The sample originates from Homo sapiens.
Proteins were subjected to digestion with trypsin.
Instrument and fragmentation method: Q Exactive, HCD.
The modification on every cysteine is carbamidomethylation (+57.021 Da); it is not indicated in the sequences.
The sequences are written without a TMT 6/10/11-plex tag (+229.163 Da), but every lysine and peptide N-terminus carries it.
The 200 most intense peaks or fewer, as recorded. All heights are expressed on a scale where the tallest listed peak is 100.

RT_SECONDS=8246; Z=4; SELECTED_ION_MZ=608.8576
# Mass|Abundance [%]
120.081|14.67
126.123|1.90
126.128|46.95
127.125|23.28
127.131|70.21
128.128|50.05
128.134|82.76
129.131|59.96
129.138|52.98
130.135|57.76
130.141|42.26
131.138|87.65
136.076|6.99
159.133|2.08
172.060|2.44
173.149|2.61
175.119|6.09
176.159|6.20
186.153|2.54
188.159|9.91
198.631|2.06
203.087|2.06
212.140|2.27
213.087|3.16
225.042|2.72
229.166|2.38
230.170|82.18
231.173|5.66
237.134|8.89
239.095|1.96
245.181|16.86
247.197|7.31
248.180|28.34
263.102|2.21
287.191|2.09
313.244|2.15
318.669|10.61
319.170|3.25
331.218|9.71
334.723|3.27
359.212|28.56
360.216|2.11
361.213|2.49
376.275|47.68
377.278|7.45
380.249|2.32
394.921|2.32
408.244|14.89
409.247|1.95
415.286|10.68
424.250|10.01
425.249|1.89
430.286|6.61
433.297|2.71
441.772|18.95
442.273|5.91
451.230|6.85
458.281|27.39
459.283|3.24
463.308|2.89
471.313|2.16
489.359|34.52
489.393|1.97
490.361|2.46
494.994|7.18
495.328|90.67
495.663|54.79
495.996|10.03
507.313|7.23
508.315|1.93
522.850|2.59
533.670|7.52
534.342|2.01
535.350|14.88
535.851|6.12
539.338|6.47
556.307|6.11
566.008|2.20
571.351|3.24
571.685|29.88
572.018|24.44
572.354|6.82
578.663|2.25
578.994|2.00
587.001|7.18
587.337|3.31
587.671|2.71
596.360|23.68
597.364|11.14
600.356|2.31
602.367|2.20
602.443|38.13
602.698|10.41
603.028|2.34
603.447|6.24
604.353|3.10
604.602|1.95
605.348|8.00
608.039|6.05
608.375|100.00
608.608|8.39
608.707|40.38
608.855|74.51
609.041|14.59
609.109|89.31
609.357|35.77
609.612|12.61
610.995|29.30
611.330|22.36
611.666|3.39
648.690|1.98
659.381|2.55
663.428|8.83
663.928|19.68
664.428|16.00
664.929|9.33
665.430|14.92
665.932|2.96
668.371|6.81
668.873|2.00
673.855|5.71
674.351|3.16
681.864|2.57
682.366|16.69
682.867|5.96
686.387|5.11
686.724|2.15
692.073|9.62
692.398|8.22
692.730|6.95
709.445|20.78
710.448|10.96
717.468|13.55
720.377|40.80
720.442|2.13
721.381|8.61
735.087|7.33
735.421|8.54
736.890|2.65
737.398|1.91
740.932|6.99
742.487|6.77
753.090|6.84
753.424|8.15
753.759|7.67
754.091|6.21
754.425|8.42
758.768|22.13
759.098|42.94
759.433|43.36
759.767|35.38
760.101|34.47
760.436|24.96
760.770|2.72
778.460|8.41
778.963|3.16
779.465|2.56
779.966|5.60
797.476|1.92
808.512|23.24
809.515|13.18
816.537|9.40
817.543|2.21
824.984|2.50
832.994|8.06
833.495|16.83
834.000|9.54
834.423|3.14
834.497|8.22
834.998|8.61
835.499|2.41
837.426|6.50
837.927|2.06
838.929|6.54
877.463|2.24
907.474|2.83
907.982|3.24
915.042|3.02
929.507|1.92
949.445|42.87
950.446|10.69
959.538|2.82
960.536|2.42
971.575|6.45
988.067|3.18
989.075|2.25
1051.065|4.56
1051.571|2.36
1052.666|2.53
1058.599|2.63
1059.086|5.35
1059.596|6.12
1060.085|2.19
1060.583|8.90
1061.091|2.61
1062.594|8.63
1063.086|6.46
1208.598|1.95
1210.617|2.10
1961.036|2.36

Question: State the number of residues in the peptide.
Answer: It has 15 residues.

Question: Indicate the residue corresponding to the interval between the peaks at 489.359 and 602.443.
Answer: A residue mass of 113.084, that of leucine or isoleucine (L/I), matches the observed gap of 113.084.

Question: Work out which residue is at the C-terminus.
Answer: The residue is lysine (K).

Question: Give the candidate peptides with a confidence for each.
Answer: EVFDNDGKPRVDILK, 99%

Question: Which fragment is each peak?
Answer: imm. F 120.081; reporter ion 126.123; reporter ion 126.128; reporter ion 127.125; reporter ion 127.131; reporter ion 128.128; reporter ion 128.134; reporter ion 129.131; reporter ion 129.138; reporter ion 130.135; reporter ion 130.141; reporter ion 131.138; tag ion 230.170; tag ion isotope 231.173; y2++ 245.181; int FD 263.102; a1 331.218; b1 359.212; b1 isotope 360.216; y1 376.275; y1 isotope 377.278; int GK 415.286; a2 430.286; b2 458.281; b2 isotope 459.283; y2 489.359; y2 isotope 490.361; y9+++ 495.328; y9+++ isotope 495.663; y9+++ 2nd isotope 495.996; y10+++ 533.670; y7++ 535.350; y7++ isotope 535.851; y11+++ 571.685; y11+++ isotope 572.018; y11+++ 2nd isotope 572.354; y3 602.443; y3 isotope 603.447; precursor-H2O++++ 604.353; precursor-NH3++++ 604.602; b3 605.348; precursor++++ 608.855; precursor++++ isotope 609.109; precursor++++ 2nd isotope 609.357; precursor++++ 3rd isotope 609.612; b12+++ 610.995; b12+++ isotope 611.330; b12+++ 2nd isotope 611.666; b13+++ 648.690; b8-NH3++ 673.855; b8-NH3++ isotope 674.351; b8++ 682.366; b8++ isotope 682.867; b14+++ 686.387; b14+++ isotope 686.724; y14+++ 692.073; y4 717.468; b4 720.377; b4 isotope 721.381; y9++ 742.487; y5 816.537; y5 isotope 817.543; b5 834.423; b12-NH3++ 907.474; b12-NH3++ isotope 907.982; b6 949.445; b6 isotope 950.446; y13++ 988.067; y7-NH3 1052.666